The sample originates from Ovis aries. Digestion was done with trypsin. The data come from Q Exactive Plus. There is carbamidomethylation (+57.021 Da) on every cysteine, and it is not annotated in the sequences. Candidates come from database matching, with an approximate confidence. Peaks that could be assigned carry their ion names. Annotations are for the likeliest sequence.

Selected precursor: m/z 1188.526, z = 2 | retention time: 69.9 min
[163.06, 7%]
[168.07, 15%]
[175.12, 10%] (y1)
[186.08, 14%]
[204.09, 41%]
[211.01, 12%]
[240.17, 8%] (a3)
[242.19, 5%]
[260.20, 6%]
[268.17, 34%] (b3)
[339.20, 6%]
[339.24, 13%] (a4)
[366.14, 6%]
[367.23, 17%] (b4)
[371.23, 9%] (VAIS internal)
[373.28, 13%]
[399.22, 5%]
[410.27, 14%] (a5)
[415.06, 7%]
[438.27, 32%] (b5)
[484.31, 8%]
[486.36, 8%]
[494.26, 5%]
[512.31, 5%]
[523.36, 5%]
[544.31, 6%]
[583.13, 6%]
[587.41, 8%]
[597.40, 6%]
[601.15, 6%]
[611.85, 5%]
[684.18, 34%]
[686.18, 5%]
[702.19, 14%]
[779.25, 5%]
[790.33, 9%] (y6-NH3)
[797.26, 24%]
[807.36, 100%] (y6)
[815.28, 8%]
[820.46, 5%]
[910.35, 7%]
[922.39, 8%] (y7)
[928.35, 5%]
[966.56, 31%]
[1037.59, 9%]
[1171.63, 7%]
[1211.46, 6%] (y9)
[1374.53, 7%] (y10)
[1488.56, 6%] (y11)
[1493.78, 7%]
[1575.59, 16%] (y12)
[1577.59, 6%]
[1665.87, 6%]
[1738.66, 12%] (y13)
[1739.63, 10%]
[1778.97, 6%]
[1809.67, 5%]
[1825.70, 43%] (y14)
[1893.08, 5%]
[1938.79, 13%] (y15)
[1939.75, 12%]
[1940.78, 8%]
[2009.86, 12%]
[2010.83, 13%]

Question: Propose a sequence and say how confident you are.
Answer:
1. PGLVAISYSNYCEDPFCNNR: high

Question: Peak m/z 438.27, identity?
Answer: The annotation at m/z 438.27 is b5, which stands for the first 5 residues (PGLVA), charge 1+.